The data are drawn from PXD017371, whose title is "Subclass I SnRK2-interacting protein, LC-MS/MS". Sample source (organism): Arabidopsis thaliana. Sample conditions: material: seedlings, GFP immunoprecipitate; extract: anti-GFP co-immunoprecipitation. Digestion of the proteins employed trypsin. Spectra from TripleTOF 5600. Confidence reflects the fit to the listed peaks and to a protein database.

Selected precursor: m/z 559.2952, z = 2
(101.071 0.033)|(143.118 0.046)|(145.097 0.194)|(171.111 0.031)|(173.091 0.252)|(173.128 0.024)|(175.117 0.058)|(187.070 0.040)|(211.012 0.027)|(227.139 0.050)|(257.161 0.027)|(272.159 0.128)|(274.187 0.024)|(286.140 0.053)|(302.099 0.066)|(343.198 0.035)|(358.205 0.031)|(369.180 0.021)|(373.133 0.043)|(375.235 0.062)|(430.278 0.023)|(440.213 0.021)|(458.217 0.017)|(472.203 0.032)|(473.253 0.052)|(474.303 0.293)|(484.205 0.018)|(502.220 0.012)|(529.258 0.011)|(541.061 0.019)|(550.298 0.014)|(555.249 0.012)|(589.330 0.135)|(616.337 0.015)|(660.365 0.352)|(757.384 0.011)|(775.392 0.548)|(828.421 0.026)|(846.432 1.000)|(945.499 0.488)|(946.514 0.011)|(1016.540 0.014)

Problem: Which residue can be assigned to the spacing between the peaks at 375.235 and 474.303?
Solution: Observed difference: 99.068. Matching residue: valine (V). Residue mass: 99.068.

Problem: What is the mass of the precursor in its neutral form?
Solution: 1116.576 Da, the result of (m/z minus 1.00728) times 2.

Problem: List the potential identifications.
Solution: TAVADADVTVR [secure]

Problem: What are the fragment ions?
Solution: 175.117: y1+, 274.187: y2+, 375.235: y3+, 474.303: y4+, 589.330: y5+, 660.365: y6+, 775.392: y7+, 846.432: y8+, 945.499: y9+, 473.253: y9++, 1016.540: y10+, 173.091: b2+, 272.159: b3+, 343.198: b4+, 458.217: b5+, 529.258: b6+, 257.161: y2-NH3+, 358.205: y3-NH3+, 757.384: y7-H2O+, 828.421: y8-H2O+, 440.213: b5-H2O+, 145.097: a2+, 143.118: internal-AV-CO, 171.111: internal-AV, 187.070: internal-AD, 286.140: internal-VAD, 302.099: internal-DAD, 373.133: internal-ADAD

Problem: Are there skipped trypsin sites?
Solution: No.